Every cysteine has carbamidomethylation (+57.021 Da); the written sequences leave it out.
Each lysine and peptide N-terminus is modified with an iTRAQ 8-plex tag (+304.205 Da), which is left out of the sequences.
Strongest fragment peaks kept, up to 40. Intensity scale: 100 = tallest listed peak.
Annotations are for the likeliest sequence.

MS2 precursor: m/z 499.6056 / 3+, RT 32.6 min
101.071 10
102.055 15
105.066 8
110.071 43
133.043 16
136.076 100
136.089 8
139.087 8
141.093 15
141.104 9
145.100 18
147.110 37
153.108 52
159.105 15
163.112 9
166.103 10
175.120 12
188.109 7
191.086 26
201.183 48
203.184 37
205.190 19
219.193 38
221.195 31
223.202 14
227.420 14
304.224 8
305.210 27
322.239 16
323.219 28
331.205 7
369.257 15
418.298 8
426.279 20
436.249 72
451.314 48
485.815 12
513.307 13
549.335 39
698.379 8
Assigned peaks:
  451.314 y1
  698.379 y3
  436.249 b1
  549.335 b2
  133.043 immonium C(cam)
  136.076 immonium Y
  305.210 whole tag
ID: MLYSSCK
Estimated probability: 0.85
Other contenders: another sequence or form (confidence 0.15)
Modified residues: only the fixed ones
Elemental formula: C51[13C]14H109N15[15N]2O18S2
Theoretical neutral mass: 1495.7988 Da
Precursor error: -2.6 ppm
Intensity explained: 33%
Cleavages seen: 4 of 6
Order not fixed by the main ion series: Y3-S4, S5-C6

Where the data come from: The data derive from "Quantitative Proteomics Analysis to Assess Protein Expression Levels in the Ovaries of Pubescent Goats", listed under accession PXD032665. The sample originates from Capra hircus. Recorded for this sample: strain: Anhui white goat; material: ovary; itraq mix: prepubertal and pubertal ovaries. The protein sample was treated with trypsin for digestion. The spectra were recorded on Q Exactive HF.